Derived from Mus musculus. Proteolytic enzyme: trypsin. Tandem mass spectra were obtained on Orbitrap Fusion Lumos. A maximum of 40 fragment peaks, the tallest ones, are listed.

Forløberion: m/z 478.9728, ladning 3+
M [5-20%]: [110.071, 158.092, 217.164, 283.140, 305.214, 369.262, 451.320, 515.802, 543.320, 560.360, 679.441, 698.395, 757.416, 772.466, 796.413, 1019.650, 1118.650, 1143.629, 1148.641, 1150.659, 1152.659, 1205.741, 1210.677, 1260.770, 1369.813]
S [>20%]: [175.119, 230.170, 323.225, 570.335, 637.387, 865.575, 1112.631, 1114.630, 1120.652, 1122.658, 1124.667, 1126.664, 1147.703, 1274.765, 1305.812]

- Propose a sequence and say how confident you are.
  [+304.2071]-K[+304.2071]QPGQLR
Estimated confidence: 99%

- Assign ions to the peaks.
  {"y1": 175.119, "b2": 865.575, "y5": 570.335, "b5": 1147.703, "y6": 698.395, "b1 2+": 369.262, "tag ion": 305.214, "b4": 1019.650, "y1-NH3": 158.092, "int QPG": 283.140}